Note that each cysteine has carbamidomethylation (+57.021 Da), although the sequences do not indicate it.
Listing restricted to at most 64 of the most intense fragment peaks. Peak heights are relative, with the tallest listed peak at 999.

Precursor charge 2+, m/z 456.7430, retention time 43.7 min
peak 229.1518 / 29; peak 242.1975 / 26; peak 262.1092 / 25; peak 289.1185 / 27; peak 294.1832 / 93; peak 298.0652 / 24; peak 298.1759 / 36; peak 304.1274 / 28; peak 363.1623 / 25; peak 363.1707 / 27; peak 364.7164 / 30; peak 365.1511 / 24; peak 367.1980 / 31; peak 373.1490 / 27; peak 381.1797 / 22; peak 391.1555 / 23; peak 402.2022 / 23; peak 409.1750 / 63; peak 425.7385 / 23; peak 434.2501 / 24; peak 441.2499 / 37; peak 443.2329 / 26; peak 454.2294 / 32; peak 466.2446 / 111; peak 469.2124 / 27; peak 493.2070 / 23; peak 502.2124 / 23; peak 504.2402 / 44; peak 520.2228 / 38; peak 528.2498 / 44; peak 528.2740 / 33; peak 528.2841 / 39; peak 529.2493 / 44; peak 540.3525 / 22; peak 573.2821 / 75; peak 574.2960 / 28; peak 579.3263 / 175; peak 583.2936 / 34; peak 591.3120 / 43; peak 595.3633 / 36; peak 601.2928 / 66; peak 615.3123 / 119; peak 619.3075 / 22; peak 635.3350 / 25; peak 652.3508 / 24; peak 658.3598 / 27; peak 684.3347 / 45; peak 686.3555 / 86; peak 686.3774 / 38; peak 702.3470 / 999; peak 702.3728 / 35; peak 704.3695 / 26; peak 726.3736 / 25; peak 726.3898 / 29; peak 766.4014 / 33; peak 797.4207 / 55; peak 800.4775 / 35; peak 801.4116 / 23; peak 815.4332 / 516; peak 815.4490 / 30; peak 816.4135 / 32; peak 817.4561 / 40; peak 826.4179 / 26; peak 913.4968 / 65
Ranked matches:
1) PLSSSFFK - 99%
Molecular formula: C44H65N9O12 | Mass error: -4.2 ppm | Backbone bonds with an ion: 6 of 7 | Measured neutral mass: 911.471 Da | Order taken from the database: F7-K8
Fragment matches:
peak 229.1518 / 29 [unassigned]; peak 242.1975 / 26 [unassigned]; peak 262.1092 / 25 [unassigned]; peak 289.1185 / 27 [unassigned]; peak 294.1832 / 93 [y2]; peak 298.0652 / 24 [unassigned]; peak 298.1759 / 36 [b3]; peak 304.1274 / 28 [unassigned]; peak 363.1623 / 25 [unassigned]; peak 363.1707 / 27 [unassigned]; peak 364.7164 / 30 [unassigned]; peak 365.1511 / 24 [unassigned]; peak 367.1980 / 31 [b4-H2O]; peak 373.1490 / 27 [unassigned]; peak 381.1797 / 22 [unassigned]; peak 391.1555 / 23 [unassigned]; peak 402.2022 / 23 [unassigned]; peak 409.1750 / 63 [int SSSF]; peak 425.7385 / 23 [unassigned]; peak 434.2501 / 24 [unassigned]; peak 441.2499 / 37 [y3]; peak 443.2329 / 26 [unassigned]; peak 454.2294 / 32 [b5-H2O]; peak 466.2446 / 111 [unassigned]; peak 469.2124 / 27 [int SSFF]; peak 493.2070 / 23 [unassigned]; peak 502.2124 / 23 [unassigned]; peak 504.2402 / 44 [unassigned]; peak 520.2228 / 38 [unassigned]; peak 528.2498 / 44 [unassigned]; peak 528.2740 / 33 [unassigned]; peak 528.2841 / 39 [y4]; peak 529.2493 / 44 [unassigned]; peak 540.3525 / 22 [unassigned]; peak 573.2821 / 75 [unassigned]; peak 574.2960 / 28 [unassigned]; peak 579.3263 / 175 [unassigned]; peak 583.2936 / 34 [unassigned]; peak 591.3120 / 43 [a6]; peak 595.3633 / 36 [unassigned]; peak 601.2928 / 66 [b6-H2O]; peak 615.3123 / 119 [y5]; peak 619.3075 / 22 [b6]; peak 635.3350 / 25 [unassigned]; peak 652.3508 / 24 [unassigned]; peak 658.3598 / 27 [unassigned]; peak 684.3347 / 45 [y6-H2O]; peak 686.3555 / 86 [unassigned]; peak 686.3774 / 38 [unassigned]; peak 702.3470 / 999 [y6]; peak 702.3728 / 35 [unassigned]; peak 704.3695 / 26 [unassigned]; peak 726.3736 / 25 [unassigned]; peak 726.3898 / 29 [unassigned]; peak 766.4014 / 33 [unassigned]; peak 797.4207 / 55 [y7-H2O]; peak 800.4775 / 35 [unassigned]; peak 801.4116 / 23 [unassigned]; peak 815.4332 / 516 [y7]; peak 815.4490 / 30 [unassigned]; peak 816.4135 / 32 [unassigned]; peak 817.4561 / 40 [unassigned]; peak 826.4179 / 26 [unassigned]; peak 913.4968 / 65 [unassigned]

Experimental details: The sample material stems from Chryseobacterium nematophagum. Sample conditions: material: culture supernatant (secreted proteins); time: overnight culture; extract: TCA precipitation. The enzyme used for digestion was trypsin. The measurements were made on timsTOF HT.